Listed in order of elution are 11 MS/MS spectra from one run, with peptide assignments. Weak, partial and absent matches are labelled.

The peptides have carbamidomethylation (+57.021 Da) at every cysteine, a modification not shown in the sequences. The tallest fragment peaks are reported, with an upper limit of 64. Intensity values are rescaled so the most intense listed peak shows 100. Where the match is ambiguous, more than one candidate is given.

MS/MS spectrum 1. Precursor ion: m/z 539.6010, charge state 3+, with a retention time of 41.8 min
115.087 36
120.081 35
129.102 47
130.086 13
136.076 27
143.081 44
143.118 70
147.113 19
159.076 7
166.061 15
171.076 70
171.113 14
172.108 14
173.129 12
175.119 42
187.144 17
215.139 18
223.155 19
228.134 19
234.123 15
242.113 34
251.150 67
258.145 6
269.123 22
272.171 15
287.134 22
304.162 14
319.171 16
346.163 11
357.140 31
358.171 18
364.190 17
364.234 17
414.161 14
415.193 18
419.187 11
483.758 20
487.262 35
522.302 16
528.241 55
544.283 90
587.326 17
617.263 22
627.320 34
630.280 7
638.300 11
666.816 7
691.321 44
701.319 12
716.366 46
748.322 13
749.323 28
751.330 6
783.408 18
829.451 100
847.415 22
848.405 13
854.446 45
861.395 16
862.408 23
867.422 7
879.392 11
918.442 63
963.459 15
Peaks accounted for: 175.12 is y1; 287.13 is y2-NH3; 228.13 is b2; 861.40 is y7; 304.16 is y2; 419.19 is y3
Assignment: QVRELEAELEDER isolated at M+1
Match probability: 0.45

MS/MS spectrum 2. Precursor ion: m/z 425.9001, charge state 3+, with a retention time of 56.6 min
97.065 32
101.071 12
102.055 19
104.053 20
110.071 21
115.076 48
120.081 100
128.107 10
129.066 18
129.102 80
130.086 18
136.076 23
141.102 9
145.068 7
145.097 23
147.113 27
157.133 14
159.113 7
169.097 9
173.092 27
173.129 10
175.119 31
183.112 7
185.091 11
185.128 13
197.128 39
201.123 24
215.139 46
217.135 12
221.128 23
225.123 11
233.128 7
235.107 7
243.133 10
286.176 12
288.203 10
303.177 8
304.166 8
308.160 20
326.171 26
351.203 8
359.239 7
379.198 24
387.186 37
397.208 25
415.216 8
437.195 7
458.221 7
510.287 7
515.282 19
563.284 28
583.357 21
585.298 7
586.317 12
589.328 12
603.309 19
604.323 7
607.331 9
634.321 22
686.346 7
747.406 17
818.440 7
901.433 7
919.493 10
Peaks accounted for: 129.10 is y1-H2O; 563.28 is y5; 147.11 is y1; 379.20 is y3; 634.32 is y6; 104.05 is Imm-M; 102.06 is Imm-E; 130.09 is y1-NH3; 747.41 is y7; 919.49 is y9; 818.44 is y8
Assignment: KEVTALAPSTMK
Match probability: 0.90
Calculated monoisotopic mass: 1274.6904 Da
Bond coverage: 7 of 11
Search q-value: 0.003

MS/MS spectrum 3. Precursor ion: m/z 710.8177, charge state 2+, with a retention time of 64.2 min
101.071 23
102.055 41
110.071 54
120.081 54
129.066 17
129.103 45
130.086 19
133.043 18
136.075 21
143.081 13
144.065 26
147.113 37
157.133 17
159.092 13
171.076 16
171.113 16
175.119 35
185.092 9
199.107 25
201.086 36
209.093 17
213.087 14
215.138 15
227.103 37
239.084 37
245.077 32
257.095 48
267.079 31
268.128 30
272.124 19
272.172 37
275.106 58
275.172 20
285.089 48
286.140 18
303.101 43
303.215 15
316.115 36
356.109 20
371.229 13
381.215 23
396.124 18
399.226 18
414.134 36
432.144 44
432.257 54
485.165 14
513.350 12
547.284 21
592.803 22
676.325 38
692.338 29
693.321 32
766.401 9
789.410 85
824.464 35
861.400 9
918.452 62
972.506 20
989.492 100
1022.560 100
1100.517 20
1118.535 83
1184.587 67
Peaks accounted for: 989.49 is y8; 789.41 is y6; 1118.54 is y9; 918.45 is y7; 275.11 is a2; 432.26 is y3; 285.09 is b2-H2O; 129.10 is y1-H2O; 432.14 is b3; 303.10 is b2; 102.06 is Imm-E; 676.33 is y5; 147.11 is y1; 414.13 is b3-H2O; 547.28 is y4; 1100.52 is y9-H2O; 130.09 is y1-NH3; 303.22 is y2; 485.17 is b4-H2O
Assignment: [+26.0157]-EM[+15.9949]EAELEDERK
Match probability: 0.85
Calculated monoisotopic mass: 1419.6188 Da
Bond coverage: 9 of 10
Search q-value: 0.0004

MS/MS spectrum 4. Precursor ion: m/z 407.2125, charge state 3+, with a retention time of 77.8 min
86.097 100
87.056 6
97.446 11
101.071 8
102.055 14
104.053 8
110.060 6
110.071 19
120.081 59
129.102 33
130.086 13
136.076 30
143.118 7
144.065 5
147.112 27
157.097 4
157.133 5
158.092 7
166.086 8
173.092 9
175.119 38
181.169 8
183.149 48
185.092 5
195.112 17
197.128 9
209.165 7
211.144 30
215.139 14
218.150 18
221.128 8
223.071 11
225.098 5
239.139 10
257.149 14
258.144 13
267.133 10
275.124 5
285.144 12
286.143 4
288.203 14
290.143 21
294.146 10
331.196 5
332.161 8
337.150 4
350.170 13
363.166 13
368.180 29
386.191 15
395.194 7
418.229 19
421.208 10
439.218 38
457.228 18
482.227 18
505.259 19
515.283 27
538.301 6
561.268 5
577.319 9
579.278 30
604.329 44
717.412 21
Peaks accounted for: 86.10 is Imm-L/I; 439.22 is b4-H2O; 129.10 is y1-H2O; 579.28 is y5; 368.18 is b3-H2O; 147.11 is y1; 515.28 is y5-CH4SO; 290.14 is y5++; 418.23 is y4-CH4SO; 457.23 is b4; 482.23 is y4; 386.19 is b3; 257.15 is a2; 102.06 is Imm-E; 130.09 is y1-NH3; 258.14 is y5-CH4SO++; 285.14 is b2; 294.15 is y2; 267.13 is b2-H2O; 104.05 is Imm-M; 395.19 is y3; 561.27 is y5-H2O; 331.20 is y3-CH4SO; 144.07 is a1
Assignment: [+42.0106]-EITALAPSTM[+15.9949]K
Match probability: 0.85
Calculated monoisotopic mass: 1218.6166 Da
Bond coverage: 8 of 10
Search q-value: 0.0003

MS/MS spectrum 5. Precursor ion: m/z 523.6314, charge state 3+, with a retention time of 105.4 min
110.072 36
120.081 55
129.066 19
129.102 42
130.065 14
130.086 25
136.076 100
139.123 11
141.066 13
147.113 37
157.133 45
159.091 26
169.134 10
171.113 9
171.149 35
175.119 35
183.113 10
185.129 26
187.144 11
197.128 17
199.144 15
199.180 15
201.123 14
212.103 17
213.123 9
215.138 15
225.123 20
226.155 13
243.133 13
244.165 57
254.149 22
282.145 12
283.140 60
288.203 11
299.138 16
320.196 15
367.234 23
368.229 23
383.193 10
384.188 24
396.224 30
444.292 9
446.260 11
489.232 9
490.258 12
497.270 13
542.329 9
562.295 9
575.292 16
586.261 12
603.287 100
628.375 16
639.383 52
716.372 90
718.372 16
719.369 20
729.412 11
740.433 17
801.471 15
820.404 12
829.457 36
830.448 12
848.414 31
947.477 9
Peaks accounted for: 136.08 is Imm-Y; 603.29 is b4; 716.37 is b5; 283.14 is int. PNA; 244.17 is y2; 639.38 is y6; 129.10 is y1-H2O; 147.11 is y1; 829.46 is b6; 396.22 is int. PNAI; 130.09 is y1-NH3; 384.19 is int. TPNA; 740.43 is y7; 575.29 is a4; 320.20 is y6++; 226.16 is y2-H2O; 586.26 is b4-NH3; 562.30 is b9-H2O++; 542.33 is y5
Assignment: [+26.0157]-QRYEILTPNAIPK
Match probability: 0.80

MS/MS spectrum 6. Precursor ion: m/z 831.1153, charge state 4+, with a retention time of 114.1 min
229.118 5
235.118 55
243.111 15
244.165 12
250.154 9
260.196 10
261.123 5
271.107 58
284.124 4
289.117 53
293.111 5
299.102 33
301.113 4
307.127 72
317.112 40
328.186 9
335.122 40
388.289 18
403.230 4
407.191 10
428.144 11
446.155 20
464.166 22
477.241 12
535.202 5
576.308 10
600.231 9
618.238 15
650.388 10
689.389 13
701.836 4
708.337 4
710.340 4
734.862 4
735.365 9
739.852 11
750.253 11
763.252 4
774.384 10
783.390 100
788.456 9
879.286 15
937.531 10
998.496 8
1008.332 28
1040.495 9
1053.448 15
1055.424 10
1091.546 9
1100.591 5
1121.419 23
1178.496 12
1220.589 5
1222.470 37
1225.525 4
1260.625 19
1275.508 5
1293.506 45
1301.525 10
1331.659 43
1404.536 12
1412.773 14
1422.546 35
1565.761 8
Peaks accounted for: 783.39 is y13++; 307.13 is a2; 1331.66 is y11; 317.11 is b2-H2O; 335.12 is b2; 464.17 is b3; 446.16 is b3-H2O; 1260.63 is y10; 388.29 is y3; 618.24 is b5-H2O; 650.39 is y5; 774.38 is y13-H2O++; 937.53 is y8; 260.20 is y2; 1565.76 is y13; 1100.59 is y9; 535.20 is b4; 734.86 is y12++
Assignment: [+42.0106]-EYEATLEECCAKDDPHACYSTVFDKLK
Match probability: 0.35

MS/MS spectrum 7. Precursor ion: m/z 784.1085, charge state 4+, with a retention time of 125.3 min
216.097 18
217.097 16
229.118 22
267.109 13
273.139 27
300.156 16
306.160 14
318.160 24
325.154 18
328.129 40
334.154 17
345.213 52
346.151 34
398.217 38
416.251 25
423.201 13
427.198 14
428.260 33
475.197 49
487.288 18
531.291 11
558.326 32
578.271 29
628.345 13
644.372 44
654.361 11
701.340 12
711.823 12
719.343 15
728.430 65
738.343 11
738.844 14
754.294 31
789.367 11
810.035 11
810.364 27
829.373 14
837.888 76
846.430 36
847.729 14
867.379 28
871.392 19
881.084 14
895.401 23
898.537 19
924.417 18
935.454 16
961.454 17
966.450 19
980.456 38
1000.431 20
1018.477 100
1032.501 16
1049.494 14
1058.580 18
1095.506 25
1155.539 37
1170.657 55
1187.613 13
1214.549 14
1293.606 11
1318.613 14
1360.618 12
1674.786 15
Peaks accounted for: 1018.48 is y9; 644.37 is y5; 1155.54 is y10; 846.43 is y7; 578.27 is y10++; 334.15 is b2; 961.45 is y8; 738.84 is y13++; 306.16 is a2; 1318.61 is y11; 829.37 is b14++; 423.20 is int. HGID; 531.29 is y4; 789.37 is y14++
Assignment: FWEVISDEHGIDQTGTYHGDSDLQLDR
Match probability: 0.40

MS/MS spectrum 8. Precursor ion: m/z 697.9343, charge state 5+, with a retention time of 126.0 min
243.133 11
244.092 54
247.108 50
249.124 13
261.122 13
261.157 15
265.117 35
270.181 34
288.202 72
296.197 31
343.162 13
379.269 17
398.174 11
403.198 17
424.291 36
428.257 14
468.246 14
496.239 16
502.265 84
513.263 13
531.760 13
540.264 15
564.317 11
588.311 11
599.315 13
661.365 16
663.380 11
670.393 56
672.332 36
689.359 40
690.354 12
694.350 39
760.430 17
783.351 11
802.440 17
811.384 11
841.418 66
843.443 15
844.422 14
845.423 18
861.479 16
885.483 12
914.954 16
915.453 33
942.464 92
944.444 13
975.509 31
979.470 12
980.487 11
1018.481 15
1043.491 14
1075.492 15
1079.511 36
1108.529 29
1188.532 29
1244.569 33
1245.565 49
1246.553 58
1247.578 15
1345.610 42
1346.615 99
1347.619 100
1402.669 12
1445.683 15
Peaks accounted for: 942.46 is y7; 288.20 is y2; 841.42 is y6; 1245.57 is y18++; 1345.61 is y20++; 694.35 is y5; 1079.51 is y8; 915.45 is y13++ 13C; 1188.53 is y17++; 403.20 is int. ME[+14.0157]K; 914.95 is y13++; 540.26 is y8++; 261.12 is b2; 531.76 is y8-NH3++; 980.49 is y14++
Assignment: YPIEHGVVTNWDDME[+14.0157]KIW[+15.9949]YHTFYNELR
Match probability: 0.20
Other possibilities: YPIEHGVVTNWDDM[+15.9949]E[+14.0157]KIWYHTFYNELR (confidence 0.05); YPIEHGVVTNWDDM[+15.9949]EK[+14.0157]IWYHTFYNELR (confidence 0.05)
These differ only in where the modification sits.

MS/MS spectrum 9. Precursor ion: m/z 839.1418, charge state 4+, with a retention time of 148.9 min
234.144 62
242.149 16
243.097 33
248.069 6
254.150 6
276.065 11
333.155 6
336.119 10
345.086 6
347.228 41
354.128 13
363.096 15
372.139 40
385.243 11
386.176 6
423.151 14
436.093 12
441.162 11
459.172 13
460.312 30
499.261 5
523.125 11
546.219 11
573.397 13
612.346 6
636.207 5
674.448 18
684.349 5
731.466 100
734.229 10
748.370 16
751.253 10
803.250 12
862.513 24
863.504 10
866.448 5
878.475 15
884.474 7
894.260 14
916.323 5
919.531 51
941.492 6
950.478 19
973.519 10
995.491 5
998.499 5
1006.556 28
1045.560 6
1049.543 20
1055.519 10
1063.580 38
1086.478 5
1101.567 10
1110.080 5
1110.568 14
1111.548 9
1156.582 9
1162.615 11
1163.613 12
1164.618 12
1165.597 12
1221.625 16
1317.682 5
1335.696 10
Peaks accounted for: 731.47 is y7; 234.14 is y2; 919.53 is y9; 347.23 is y3; 372.14 is b3; 1063.58 is y11; 243.10 is b2; 460.31 is y4; 1006.56 is y10; 862.51 is y8; 674.45 is y6; 242.15 is int. LQ; 363.10 is int. SCD; 894.26 is b7; 459.17 is b4; 573.40 is y5; 354.13 is b3-H2O; 436.09 is int. CDC; 1164.62 is y12; 1165.60 is y24-NH3++; 523.13 is int. SCDC; 276.07 is int. CD; 385.24 is int. GTLL; 441.16 is b4-H2O; 734.23 is b6; 1101.57 is y23-NH3++; 1335.70 is y15; 333.16 is int. QGF; 248.07 is int. SC; 1045.56 is y11-H2O; 345.09 is int. SCD-H2O; 1317.68 is y15-H2O; 1110.08 is y23++
Assignment: [+42.0106]-EAESCDCLQGFQLTHSLGGGTGSGMGTLLISK
Match probability: 0.90
Calculated monoisotopic mass: 3352.5374 Da
Bond coverage: 18 of 31
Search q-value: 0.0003

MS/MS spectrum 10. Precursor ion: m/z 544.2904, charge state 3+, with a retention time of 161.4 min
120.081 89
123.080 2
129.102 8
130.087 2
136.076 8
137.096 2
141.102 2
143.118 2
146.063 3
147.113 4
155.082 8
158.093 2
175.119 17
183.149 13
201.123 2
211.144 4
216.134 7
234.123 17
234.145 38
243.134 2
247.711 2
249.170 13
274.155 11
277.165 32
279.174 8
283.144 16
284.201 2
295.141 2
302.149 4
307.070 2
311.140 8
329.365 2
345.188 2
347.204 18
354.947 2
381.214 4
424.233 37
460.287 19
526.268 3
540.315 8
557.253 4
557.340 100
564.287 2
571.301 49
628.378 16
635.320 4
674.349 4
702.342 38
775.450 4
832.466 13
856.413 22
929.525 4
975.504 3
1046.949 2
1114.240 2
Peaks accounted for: 557.34 is y5; 120.08 is Imm-F; 571.30 is b4; 702.34 is b5; 424.23 is b3; 277.17 is b2; 856.41 is b7; 460.29 is y4; 347.20 is y3; 175.12 is y1; 628.38 is y6; 183.15 is int. PL-CO; 249.17 is a2; 832.47 is y8; 155.08 is int. PG; 540.32 is y5-NH3; 279.17 is y5++; 211.14 is int. PL; 302.15 is int. PGF; 775.45 is y7; 929.53 is y9; 674.35 is a5; 158.09 is y1-NH3; 295.14 is int. FF
Assignment: [+26.0157]-LHFFMPGFAPLTAR
Match probability: 0.90
Calculated monoisotopic mass: 1629.8490 Da
Bond coverage: 11 of 13
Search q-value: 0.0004

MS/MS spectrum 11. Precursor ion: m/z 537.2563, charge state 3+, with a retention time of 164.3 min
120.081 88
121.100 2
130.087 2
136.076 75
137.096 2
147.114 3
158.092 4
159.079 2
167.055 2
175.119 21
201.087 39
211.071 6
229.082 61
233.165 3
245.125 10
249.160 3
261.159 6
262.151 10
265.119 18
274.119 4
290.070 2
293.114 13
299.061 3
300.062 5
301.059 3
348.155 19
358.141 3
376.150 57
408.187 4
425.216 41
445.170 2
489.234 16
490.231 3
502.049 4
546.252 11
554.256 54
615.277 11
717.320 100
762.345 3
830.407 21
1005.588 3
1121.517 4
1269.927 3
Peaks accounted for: 717.32 is y5; 120.08 is Imm-F; 136.08 is Imm-Y; 229.08 is b2; 376.15 is b3; 554.26 is y4; 425.22 is y3; 201.09 is a2; 175.12 is y1; 830.41 is y6; 348.16 is a3; 265.12 is int. YE-CO; 489.23 is b4; 293.11 is int. YE; 546.25 is b5; 615.28 is b6-H2O; 262.15 is y2; 245.13 is y2-NH3; 261.16 is int. FL; 211.07 is b2-H2O; 408.19 is y3-NH3; 1121.52 is y9; 158.09 is y1-NH3; 358.14 is b3-H2O; 233.17 is int. FL-CO; 762.35 is b7-H2O
Assignment: [+42.0106]-DAFLGSFLYEYSR
Match probability: 0.85
Calculated monoisotopic mass: 1608.7460 Da
Bond coverage: 10 of 12
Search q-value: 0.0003

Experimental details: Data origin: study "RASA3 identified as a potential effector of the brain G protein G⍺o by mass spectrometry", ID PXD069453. Source species: Mus musculus. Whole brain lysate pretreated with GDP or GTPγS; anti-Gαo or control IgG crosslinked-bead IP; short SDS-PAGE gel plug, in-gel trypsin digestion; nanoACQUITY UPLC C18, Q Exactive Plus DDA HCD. The sample: material: whole brain lysate immunoprecipitate; treatment: anti-Gαo IP, GDP; dose: 100 µM nucleotide; extract: gel plug in-gel tryptic digest. Protein digestion was performed with trypsin. Fragmentation by HCD; spectra measured on Q Exactive Plus.